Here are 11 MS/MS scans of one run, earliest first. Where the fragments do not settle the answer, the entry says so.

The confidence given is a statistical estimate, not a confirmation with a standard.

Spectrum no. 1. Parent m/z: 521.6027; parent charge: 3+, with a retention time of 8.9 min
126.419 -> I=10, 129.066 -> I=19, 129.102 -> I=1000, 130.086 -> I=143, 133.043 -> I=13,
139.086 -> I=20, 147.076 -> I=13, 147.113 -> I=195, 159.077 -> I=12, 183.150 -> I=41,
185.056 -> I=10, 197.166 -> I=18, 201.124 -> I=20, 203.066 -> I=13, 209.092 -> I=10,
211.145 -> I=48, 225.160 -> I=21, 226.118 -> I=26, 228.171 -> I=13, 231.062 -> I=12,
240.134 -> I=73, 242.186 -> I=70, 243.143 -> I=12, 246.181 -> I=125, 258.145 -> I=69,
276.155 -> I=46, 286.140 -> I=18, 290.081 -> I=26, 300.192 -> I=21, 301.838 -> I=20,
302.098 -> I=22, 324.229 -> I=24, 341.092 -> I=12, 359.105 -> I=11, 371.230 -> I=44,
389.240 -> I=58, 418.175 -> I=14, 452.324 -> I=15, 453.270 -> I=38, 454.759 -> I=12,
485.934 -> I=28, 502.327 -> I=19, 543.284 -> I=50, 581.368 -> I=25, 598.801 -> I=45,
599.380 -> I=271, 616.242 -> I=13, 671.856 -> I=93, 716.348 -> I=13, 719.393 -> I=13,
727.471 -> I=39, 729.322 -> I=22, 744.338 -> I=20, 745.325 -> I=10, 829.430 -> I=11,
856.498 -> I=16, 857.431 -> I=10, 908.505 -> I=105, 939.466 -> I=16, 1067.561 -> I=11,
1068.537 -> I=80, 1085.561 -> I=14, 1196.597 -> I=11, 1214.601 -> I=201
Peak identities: no assignments
Possible sequences: no reliable match

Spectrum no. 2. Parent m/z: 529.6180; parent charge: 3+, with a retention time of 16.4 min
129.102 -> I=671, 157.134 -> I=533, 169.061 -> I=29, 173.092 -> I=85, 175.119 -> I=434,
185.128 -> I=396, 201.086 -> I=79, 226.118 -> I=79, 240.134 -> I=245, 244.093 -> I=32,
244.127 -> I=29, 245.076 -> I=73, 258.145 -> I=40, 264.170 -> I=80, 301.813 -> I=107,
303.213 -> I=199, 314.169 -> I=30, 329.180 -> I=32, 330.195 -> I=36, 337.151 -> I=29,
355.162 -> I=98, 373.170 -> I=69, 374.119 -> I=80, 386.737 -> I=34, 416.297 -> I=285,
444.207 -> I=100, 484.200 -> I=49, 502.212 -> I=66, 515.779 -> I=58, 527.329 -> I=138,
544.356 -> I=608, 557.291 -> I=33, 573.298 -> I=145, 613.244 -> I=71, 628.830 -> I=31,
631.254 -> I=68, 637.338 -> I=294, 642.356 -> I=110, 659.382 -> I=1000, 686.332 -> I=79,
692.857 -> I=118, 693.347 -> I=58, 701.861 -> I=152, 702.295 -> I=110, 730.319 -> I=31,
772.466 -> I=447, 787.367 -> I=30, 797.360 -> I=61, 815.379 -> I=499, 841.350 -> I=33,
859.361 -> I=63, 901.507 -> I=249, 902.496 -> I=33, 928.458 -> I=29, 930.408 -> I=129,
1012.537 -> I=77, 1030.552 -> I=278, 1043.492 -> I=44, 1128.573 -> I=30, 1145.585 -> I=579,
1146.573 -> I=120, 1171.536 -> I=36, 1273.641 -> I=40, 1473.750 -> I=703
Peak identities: no assignments
Possible sequences: no reliable match

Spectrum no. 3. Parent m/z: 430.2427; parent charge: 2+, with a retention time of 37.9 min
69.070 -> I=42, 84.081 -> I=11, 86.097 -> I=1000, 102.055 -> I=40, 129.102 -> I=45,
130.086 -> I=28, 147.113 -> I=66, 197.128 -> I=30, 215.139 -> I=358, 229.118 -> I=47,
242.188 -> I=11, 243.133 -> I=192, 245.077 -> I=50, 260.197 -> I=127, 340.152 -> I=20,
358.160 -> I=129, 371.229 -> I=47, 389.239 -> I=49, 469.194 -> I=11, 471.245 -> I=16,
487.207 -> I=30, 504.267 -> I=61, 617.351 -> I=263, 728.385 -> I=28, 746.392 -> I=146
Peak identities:
  147.113 y1
  260.197 y2
  389.239 y3
  504.267 y4
  617.351 y5
  746.392 y6
  243.133 b2
  471.245 b4
  129.102 y1-H2O
  130.086 y1-NH3
  242.188 y2-H2O
  371.229 y3-H2O
  728.385 y6-H2O
  215.139 a2
  229.118 internal LD
  245.077 internal DE
  340.152 internal ELD-H2O
  358.160 internal ELD
  84.081 K-NH3 immonium
  86.097 L/I immonium
  102.055 E immonium
Possible sequences:
1) IELDELK	good
Chemical formula: C38H66N8O14
From protein: Uncharacterized protein (SMACR_03465, A0A8S8ZXP4)
Order taken from the database: none

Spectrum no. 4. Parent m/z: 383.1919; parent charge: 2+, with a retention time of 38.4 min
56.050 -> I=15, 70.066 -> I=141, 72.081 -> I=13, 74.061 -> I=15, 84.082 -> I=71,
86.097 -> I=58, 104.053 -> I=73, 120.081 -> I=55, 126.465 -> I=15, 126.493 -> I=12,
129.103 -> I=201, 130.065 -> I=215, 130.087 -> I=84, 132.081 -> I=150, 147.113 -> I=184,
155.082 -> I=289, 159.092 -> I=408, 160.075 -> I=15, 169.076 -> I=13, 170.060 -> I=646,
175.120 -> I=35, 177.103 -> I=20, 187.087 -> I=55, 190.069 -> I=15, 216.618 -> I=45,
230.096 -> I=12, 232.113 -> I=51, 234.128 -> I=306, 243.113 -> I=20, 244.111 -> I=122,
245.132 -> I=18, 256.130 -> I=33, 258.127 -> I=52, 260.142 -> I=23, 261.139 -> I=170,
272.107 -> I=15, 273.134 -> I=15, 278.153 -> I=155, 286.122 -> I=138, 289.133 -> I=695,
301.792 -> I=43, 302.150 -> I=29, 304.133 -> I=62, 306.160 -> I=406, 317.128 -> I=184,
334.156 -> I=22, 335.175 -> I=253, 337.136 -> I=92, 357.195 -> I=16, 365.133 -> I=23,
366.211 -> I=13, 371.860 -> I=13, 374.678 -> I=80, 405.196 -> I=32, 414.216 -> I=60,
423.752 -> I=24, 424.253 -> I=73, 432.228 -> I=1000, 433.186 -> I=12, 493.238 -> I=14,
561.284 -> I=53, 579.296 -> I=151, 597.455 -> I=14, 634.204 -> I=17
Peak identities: no assignments
Possible sequences: no confident match

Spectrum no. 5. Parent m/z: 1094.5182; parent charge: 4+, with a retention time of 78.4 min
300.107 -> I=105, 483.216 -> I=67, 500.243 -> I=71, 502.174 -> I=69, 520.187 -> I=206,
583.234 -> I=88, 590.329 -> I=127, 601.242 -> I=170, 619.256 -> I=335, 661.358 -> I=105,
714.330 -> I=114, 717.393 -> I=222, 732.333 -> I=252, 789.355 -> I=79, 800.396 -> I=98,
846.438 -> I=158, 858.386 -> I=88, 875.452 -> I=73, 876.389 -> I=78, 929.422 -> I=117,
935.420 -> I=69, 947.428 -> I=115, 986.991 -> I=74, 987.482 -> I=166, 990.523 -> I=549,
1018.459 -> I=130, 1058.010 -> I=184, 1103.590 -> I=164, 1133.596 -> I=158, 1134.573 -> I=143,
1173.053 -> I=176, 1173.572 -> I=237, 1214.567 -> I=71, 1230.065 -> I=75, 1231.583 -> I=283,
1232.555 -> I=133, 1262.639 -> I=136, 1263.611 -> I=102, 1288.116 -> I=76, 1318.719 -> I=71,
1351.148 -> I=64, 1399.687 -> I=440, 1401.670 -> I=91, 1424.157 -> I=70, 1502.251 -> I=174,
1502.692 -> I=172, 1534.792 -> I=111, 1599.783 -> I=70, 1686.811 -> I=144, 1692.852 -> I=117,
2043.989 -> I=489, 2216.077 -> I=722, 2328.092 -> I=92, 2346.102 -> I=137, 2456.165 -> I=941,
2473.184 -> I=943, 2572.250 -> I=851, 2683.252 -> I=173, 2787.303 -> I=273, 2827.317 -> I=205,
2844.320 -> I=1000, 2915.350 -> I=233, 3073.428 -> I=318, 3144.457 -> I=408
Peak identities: no assignments
Possible sequences: not identified

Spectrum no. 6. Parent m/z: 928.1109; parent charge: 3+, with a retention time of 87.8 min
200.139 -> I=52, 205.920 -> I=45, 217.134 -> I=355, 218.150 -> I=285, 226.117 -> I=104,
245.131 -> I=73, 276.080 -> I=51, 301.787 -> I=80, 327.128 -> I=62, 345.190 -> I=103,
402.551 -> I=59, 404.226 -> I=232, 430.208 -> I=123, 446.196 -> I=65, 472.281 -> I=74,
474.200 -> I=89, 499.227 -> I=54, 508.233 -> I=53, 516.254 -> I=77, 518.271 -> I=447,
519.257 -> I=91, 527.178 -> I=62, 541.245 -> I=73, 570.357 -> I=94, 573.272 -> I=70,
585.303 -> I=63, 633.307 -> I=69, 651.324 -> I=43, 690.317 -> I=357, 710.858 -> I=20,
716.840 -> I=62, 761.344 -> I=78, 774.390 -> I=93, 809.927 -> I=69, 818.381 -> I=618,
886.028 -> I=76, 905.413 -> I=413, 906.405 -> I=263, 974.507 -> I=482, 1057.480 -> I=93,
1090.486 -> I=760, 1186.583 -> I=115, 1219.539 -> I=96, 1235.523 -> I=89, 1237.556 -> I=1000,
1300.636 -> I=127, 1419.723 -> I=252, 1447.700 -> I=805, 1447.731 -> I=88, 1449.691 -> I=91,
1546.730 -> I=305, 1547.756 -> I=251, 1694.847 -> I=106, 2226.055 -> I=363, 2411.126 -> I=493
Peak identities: no assignments
Possible sequences: none found
A peptide near this m/z would explain some peaks: AGPFGQLFRPDNFVFGQSGAGNNWAK, 3+, precursor 928.12. Ions: y2 218.150, b3 226.117, y3 404.226, b5 430.208, y4 518.271, b12 1300.636

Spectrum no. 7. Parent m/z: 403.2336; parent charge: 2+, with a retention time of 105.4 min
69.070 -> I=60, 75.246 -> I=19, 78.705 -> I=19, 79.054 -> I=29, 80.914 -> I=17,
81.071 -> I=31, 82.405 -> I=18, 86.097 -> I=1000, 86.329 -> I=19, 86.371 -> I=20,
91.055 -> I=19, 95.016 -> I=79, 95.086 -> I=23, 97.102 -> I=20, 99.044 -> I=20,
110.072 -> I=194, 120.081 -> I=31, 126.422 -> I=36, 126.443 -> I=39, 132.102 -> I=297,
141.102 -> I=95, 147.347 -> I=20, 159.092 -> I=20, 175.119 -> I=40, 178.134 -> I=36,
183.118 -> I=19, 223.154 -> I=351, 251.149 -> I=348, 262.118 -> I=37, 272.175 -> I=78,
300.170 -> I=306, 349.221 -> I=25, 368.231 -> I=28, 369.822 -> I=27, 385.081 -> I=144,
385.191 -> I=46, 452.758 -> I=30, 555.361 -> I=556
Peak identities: no assignments
Possible sequences: no confident match

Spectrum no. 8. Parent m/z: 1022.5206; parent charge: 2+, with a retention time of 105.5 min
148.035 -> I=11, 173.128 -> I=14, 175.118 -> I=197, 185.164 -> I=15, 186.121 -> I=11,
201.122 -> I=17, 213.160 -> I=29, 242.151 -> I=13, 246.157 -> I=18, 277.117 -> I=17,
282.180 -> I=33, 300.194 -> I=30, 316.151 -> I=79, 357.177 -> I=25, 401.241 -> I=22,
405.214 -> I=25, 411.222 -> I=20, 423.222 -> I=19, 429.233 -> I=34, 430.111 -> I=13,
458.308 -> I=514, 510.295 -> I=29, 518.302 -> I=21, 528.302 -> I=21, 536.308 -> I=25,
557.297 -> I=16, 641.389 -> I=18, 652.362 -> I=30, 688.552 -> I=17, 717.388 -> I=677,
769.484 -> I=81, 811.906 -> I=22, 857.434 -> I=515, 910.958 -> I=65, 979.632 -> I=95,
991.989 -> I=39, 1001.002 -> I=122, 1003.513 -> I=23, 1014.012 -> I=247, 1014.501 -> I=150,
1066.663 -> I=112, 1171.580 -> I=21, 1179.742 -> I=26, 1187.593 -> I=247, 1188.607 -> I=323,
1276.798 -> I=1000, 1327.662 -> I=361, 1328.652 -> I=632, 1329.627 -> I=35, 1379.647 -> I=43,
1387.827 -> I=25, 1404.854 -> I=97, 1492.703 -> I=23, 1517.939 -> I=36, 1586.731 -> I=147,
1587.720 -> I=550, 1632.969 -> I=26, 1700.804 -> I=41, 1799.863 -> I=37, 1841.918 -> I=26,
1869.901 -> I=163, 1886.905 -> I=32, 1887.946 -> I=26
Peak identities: no assignments
Possible sequences: unknown

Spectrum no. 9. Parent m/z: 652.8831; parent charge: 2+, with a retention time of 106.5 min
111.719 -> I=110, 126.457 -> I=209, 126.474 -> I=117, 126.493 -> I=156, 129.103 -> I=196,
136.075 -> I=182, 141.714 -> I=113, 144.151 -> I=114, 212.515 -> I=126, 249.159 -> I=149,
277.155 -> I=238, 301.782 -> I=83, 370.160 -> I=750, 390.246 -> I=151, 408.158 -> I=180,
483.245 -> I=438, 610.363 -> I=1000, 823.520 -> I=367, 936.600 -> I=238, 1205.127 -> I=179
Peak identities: no assignments
Possible sequences: none found

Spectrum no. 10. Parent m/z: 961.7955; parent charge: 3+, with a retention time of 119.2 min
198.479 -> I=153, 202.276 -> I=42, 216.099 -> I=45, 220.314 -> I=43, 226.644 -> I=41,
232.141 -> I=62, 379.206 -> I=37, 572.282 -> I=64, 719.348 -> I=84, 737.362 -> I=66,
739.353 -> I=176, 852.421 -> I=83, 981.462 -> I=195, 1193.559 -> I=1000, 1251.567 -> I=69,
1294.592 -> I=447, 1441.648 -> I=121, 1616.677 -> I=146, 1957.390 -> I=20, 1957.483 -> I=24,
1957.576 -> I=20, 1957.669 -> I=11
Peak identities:
  232.141 y2
  379.206 y3
  739.353 y6
  1193.559 y10
  1294.592 y11
  737.362 b7
  572.282 b6-H2O
  719.348 b7-H2O
  216.099 internal SQ
Possible sequences:
1) AGFSQVFPYSALSSFTPDELC(cam)SLFGR	tentative

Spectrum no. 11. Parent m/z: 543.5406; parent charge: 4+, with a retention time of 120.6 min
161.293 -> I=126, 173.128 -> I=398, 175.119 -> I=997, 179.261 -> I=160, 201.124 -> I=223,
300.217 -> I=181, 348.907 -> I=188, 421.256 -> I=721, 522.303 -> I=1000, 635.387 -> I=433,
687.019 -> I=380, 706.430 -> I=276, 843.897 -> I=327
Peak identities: no assignments
Possible sequences: not identified

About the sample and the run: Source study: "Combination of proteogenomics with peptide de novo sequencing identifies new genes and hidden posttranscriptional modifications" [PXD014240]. The sample derives from Sordaria macrospora. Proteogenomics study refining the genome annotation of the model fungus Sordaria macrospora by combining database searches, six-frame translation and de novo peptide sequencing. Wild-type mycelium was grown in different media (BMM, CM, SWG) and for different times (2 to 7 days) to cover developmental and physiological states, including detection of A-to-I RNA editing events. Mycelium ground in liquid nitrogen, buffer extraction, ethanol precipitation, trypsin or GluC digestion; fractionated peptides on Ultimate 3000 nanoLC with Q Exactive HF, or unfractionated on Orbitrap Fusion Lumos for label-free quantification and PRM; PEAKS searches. The enzyme used for digestion was trypsin.